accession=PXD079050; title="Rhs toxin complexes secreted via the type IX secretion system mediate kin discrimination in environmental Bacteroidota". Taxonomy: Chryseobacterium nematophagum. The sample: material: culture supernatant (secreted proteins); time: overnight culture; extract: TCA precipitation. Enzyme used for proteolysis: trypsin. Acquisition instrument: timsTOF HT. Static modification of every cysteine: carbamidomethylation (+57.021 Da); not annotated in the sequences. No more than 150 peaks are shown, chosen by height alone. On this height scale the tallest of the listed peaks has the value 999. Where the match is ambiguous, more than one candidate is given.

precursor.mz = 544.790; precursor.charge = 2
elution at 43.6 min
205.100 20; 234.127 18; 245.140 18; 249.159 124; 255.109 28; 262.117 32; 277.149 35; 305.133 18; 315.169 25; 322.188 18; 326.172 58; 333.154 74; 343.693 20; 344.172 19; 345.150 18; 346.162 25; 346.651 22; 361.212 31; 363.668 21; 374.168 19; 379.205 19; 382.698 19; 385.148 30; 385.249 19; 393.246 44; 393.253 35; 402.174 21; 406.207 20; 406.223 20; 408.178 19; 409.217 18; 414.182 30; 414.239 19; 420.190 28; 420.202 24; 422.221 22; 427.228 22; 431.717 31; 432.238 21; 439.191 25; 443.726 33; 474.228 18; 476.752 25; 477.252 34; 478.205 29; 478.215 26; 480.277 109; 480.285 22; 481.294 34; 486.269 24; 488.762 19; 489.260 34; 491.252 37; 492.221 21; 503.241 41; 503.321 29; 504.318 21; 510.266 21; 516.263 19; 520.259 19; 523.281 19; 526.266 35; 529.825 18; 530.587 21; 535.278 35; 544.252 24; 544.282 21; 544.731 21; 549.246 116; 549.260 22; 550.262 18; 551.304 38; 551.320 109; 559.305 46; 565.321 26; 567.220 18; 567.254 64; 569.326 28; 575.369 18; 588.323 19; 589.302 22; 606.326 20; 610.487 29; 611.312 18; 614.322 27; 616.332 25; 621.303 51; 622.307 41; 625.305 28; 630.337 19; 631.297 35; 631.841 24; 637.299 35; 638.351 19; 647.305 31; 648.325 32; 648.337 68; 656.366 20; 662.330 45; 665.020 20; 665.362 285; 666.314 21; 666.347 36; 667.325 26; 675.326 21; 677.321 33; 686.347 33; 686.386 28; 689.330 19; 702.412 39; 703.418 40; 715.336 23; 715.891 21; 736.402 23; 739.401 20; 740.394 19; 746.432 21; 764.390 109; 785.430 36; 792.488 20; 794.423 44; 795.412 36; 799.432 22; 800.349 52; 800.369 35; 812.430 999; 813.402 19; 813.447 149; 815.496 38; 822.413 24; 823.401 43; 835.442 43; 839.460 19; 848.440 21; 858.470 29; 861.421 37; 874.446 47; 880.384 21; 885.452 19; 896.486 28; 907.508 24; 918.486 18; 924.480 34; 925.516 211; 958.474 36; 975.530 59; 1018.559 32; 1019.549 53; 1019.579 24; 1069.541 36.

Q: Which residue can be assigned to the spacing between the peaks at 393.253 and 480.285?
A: It works out to 87.032, which fits serine (S) (residue mass 87.032).

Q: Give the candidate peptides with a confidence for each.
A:
  YLFNASFVK: probable

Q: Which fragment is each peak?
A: 393.25 y3; 480.29 y4; 551.32 y5; 665.36 y6; 812.43 y7; 925.52 y8; 648.34 y6-17; 794.42 y7-18; 795.41 y7-17; 907.51 y8-18; 520.26 b4-18; 249.16 a2; 333.15 FNA internal; 420.19 FNAS internal

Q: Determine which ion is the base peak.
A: Assignment for m/z 812.430: y7, i.e. the last 7 residues (FNASFVK), charge 1+.